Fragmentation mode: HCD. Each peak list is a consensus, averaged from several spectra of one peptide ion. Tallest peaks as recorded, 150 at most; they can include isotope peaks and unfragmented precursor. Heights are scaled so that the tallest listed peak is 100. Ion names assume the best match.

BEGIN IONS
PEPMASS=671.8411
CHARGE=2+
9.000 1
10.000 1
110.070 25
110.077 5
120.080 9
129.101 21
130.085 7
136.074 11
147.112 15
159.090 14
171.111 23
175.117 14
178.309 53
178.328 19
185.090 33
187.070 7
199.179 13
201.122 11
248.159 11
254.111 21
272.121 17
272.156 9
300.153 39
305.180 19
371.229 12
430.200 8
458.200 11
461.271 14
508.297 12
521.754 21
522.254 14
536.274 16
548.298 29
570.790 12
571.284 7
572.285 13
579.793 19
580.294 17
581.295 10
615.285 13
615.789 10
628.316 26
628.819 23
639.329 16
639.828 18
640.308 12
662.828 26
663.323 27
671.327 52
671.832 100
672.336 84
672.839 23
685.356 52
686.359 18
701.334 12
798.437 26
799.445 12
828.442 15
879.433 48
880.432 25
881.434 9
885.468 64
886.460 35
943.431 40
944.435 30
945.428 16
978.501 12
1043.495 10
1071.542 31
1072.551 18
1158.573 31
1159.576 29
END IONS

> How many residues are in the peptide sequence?
Residues: 13.

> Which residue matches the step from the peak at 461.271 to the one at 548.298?
The gap comes to 87.027. The residue that fits is serine (S), residue mass 87.032.

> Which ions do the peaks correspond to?
110.070 (imm. H), 129.101 (y1-H2O+), 130.085 (y1-NH3+), 147.112 (y1+), 159.090 (imm. W), 185.090 (b2+), 201.122 (SI internal), 248.159 (y2+), 254.111 (b3-H2O+), 272.121 (b3+), 305.180 (y3+), 430.200 (a4+), 458.200 (b4+), 461.271 (y5+), 536.274 (y10++), 548.298 (y6+), 570.790 (y11-H2O++), 571.284 (y11-NH3++), 579.793 (y11++), 580.294 (y11++ iso1), 628.316 (y12++), 628.819 (y12++ iso1), 640.308 (b6-H2O+), 662.828 (prec-H2O++), 663.323 (prec-NH3++), 671.832 (prec++), 672.336 (prec++ iso1), 672.839 (prec++ iso2), 685.356 (y7+), 686.359 (y7+ iso1), 798.437 (y8+), 799.445 (y8+ iso1), 885.468 (y9+), 886.460 (y9+ iso1), 1071.542 (y10+), 1072.551 (y10+ iso1), 1158.573 (y11+), 1159.576 (y11+ iso1)

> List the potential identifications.
SPSWSIHSGVGTK
Probability correct: 99%
Not ruled out: none

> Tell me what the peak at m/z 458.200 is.
Assignment for m/z 458.200: b4+, i.e. the first 4 residues (SPSW), charge 1+.